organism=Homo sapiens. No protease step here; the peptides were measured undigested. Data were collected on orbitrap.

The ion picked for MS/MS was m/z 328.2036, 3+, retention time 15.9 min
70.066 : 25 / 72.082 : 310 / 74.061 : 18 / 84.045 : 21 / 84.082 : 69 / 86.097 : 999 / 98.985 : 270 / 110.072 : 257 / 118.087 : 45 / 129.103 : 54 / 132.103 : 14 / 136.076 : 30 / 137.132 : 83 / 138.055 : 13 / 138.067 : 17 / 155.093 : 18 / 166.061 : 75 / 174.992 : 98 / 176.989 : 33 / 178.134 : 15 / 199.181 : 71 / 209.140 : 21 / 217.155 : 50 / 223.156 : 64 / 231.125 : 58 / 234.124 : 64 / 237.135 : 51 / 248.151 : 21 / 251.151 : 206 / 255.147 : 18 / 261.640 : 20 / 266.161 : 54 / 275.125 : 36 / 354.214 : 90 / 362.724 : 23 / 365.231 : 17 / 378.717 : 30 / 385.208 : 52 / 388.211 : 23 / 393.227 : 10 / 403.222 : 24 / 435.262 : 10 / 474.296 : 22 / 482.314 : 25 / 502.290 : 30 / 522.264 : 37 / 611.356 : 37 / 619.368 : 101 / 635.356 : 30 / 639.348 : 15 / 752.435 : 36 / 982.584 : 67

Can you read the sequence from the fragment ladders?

Charge 3+ and m/z 328.2036 put the neutral mass of the precursor at 981.589 Da.

We read the y series from the C-terminus, starting from water plus a proton (19.018):
y1 118.087: +99.069 = V
y2 217.155: +99.068 = V
y3 354.214: +137.059 = H
y4 482.314: +128.100 = K
y5 619.368: +137.054 = H
What remains between the final y ion and the whole peptide (MH+)? 363.23 = a gap of unknown composition

Reading, N- to C-terminus: [gap 363.23]HKHVV (unresolved stretches are given as masses).

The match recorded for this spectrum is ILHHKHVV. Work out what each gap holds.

363.23: ILH, 363.227 by calculation
Total: 981.587 Da calculated, 981.589 Da from the precursor.

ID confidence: secure, 99%
Annotated peaks: imm L/I = 86.097, imm V = 72.082, imm H = 110.072, b(4)²⁺ = 251.151, y(5) = 619.368, y(3) = 354.214, a(2) = 199.181, imm K-NH3 = 84.082, int(HK) = 266.161, int(HV) = 237.135, y(2) = 217.155, y(1) = 118.087, int(HH) = 275.125, y(6)²⁺ = 378.717, int(HKHV) = 502.290, y(4) = 482.314, int(HHK) = 403.222, int(LHH) = 388.211, int(HV-CO) = 209.140, int(KHV) = 365.231, y(7)²⁺ = 435.262